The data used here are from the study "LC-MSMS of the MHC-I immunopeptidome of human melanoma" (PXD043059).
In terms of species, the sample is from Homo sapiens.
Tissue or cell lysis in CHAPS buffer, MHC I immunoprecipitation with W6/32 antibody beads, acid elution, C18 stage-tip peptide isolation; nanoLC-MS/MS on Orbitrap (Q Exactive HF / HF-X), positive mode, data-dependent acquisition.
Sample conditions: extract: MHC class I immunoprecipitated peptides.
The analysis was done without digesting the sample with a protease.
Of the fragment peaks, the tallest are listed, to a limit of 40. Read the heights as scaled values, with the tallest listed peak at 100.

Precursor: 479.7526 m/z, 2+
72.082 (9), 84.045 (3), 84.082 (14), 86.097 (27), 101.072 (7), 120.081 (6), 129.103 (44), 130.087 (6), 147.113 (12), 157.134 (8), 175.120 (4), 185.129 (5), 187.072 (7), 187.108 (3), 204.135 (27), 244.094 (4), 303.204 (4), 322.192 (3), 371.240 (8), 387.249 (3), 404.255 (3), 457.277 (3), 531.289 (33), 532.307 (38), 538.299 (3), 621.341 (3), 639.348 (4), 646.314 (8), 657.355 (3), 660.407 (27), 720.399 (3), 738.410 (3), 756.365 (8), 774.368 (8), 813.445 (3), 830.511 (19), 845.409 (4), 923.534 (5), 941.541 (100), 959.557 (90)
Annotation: {"84.045": "Imm-Q-NH3", "86.097": "Imm-L/I", "101.072": "Imm-Q", "157.134": "a2", "175.120": "y1", "185.129": "b2", "531.289": "y5", "646.314": "y6", "756.365": "y7-H2O", "774.368": "y7", "845.409": "y8"}
Peptide matches: {"LAQDPTASR": "99%"}
Precursor error: +2.8 ppm
Source protein: Ectopic P granules protein 5 homolog (EPG5, Q9HCE0)
Order not fixed by the main ion series: P5-S8
Likely also present: EGIKGATVGK (2+), giving y1 147.113, b2 187.072, y2 204.135, y3 303.204, y6 532.307, b7 657.355, y7 660.407, b9 813.445, y9 830.511